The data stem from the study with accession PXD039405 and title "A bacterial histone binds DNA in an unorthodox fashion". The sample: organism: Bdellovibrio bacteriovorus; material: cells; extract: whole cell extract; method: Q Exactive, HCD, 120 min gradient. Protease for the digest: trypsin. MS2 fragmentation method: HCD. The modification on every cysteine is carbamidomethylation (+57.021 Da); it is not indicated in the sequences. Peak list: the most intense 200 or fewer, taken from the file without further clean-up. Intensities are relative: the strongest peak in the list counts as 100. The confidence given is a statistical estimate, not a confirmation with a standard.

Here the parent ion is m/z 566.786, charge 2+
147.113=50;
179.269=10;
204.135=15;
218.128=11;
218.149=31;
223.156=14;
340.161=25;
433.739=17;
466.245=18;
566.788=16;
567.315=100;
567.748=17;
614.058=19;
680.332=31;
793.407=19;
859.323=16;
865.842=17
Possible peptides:
1. TTHISM(+15.99)IDAK (80%)
Observed mass: 1131.557 Da
Fragment assignments:
- y1, 147.113
- y2, 218.149
- b3, 340.161
- p(2+), 566.788
- y6, 680.332
- y7, 793.407